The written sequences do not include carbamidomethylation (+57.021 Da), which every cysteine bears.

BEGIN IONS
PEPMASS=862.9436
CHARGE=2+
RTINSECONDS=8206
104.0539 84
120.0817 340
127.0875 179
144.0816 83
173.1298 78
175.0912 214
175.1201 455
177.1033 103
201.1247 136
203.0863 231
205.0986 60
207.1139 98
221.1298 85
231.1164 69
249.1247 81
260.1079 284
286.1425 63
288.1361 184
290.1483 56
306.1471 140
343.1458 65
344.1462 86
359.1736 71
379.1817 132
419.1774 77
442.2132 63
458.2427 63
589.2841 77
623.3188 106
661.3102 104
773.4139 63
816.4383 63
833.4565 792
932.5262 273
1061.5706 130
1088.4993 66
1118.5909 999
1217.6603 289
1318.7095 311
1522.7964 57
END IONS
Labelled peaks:
y1	175.1201
y2	290.1483
y5	623.3188
y7	833.4565
y8	932.5262
y9	1061.5706
y10	1118.5909
y11	1217.6603
y12	1318.7095
y14	1522.7964
b2	203.0863
b3	260.1079
y7-NH3	816.4383
b6-H2O	589.2841
a2	175.0912
int TV-CO	173.1298
int GF-CO	177.1033
int TV	201.1247
int GF	205.0986
int FT-CO	221.1298
int FT-H2O	231.1164
int FT	249.1247
int VGE	286.1425
int GFT-H2O	288.1361
int GFT	306.1471
imm M	104.0539
imm F	120.0817
Potential peptides: {"AMGFTVGEVPISFVDR": "confident"}
Mods: none
Molecular formula: C78H121N19O23S
Monoisotopic mass: 1723.8603 Da
Error: +7.1 ppm
Matched intensity: 83%
Backbone bonds with an ion: 11 of 15
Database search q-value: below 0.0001
Organism: Candida albicans
Residues the ladder does not order: A1-M2, P10-I11, S12-V14

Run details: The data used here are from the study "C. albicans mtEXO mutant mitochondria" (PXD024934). Sample organism: Candida albicans. Sample details: material: isolated mitochondria; extract: FASP trypsin digest. Peptides were produced with trypsin as the protease. Data were collected with HCD fragmentation on LTQ Orbitrap Elite.